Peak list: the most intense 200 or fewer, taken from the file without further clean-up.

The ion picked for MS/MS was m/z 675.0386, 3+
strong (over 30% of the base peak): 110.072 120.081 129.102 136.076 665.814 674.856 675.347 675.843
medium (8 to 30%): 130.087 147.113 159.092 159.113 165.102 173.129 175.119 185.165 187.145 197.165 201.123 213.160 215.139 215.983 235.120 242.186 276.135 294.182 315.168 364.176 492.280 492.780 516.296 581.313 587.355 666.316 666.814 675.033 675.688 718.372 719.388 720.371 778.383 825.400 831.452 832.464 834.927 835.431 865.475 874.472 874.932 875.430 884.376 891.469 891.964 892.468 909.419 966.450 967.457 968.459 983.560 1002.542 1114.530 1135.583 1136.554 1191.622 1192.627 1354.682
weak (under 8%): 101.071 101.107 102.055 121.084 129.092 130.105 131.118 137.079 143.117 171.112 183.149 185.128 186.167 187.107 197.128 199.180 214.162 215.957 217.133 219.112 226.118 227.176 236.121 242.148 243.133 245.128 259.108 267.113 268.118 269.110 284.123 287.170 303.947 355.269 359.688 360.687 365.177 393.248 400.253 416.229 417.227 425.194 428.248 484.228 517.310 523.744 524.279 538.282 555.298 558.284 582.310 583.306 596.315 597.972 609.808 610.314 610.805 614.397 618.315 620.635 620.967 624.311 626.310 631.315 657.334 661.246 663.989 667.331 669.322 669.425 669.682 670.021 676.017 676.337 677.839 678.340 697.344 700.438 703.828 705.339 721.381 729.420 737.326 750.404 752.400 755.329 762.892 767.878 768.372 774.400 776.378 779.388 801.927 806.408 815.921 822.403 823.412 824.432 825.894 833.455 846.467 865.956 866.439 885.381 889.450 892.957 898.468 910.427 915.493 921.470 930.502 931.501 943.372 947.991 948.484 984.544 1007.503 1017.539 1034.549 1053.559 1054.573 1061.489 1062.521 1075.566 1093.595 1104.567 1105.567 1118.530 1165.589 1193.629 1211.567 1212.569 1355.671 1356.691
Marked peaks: y1 = 147.113, y2 = 294.182, y3 = 393.248, y3^2 = 197.128, y4 = 524.279, y5 = 581.313, y6 = 718.372, y6^2 = 359.688, y7 = 831.452, y7^2 = 416.229, y9 = 1017.539, y10 = 1104.567, y11 = 1191.622, y11^2 = 596.315, y12 = 1354.682, y12^2 = 677.839, y14^2 = 762.892, y15^2 = 806.408, y16^2 = 834.927, y17^2 = 891.469, y18^2 = 947.991, b2 = 242.186, b3 = 355.269, b7 = 669.425, b11 = 1093.595, b15^2 = 750.404, b16^2 = 815.921, b17^2 = 865.475, y1-H2O = 129.102, y1-NH3 = 130.087, y12-NH3^2 = 669.322, b11-H2O = 1075.566, b11-H2O^2 = 538.282, b18-NH3^2 = 930.502, a1 = 101.107, prec^3 = 675.033, internal-LGSG = 315.168, internal-HGMV = 425.194, immonium H = 110.072, immonium F = 120.081, immonium Y = 136.076, immonium F 13C = 121.084, y1-H2O 13C = 130.105, immonium Y 13C = 137.079, y12^2 13C = 678.340, y16^2 13C = 835.431, y17^2 13C = 891.964, y17^2 13C2 = 892.468, y10 13C = 1105.567, y11 13C = 1192.627, y11 13C2 = 1193.629
Best match: KILGSGIYSSSVLHGMVFK (99%)
Molecular formula: C93H151N23O25S; Calculated monoisotopic mass: 2022.0972 Da; Precursor error: -1.6 ppm; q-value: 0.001; Protein: T-complex protein 1 subunit theta (Cct8, P42932); Taxon: Mus musculus; Cleavage: one end was not made by the enzyme; Order taken from the database: G6-I7

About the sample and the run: Sample from Mus musculus. Conditions of this sample: genotype: wild type; health: healthy. Digest: trypsin. MS instrument: Q Exactive HF-X | fragmentation: HCD.